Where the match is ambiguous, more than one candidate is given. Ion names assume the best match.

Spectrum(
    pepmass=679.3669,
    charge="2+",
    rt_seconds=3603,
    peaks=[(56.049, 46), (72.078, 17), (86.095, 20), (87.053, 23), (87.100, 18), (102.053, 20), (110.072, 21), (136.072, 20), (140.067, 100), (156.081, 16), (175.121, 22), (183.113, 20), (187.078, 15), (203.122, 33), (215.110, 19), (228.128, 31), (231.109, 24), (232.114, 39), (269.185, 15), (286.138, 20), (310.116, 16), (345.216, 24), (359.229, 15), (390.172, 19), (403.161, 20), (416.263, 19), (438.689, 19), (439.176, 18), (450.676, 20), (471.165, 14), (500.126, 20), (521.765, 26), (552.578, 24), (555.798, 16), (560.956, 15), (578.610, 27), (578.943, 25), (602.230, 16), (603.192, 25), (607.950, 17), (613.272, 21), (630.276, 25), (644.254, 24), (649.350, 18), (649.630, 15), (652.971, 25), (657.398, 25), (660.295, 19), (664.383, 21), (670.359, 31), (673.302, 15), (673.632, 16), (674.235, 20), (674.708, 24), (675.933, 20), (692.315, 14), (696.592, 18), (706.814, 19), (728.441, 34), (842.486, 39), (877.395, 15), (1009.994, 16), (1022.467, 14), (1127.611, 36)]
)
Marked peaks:
ion	m/z
V immonium	72.078
L/I immonium	86.095
y1	175.121
a2	203.122
GDL internal	286.138
b4	403.161
y4	416.263
y11-17^2	555.798
b6-17	613.272
y6	657.398
precursor-18^2	670.359
y7	728.441
y8	842.486
y11	1127.611
Likeliest peptide: VMGDLNAQIAAVR
Match probability: 99%
Molecular formula: C57H100N18O18S
Calculated mass: 1356.7184 Da
Bonds covered: 7 of 12
Protein's organism: Haloferax mediterranei
Order taken from the database: V1-M2, G3-D4, Q8-I9, A10-V12

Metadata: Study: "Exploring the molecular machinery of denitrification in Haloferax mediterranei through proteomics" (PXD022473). The sample was obtained from Haloferax mediterranei ATCC 33500. Sample conditions: strain: R-4 (ATCC 33500); material: membrane fraction (detergent micelles); genotype: wild type; treatment: anaerobic with 50 mM nitrate (denitrifying); time: 6 days anaerobic incubation; medium: 20% salt water with 0.5% yeast extract; extract: Triton X-100 solubilised membrane proteins; method: reversed-phase peptide LC, positive ESI QTOF, Auto MS/MS. The digesting enzyme was trypsin. Which fragmentation method? CID.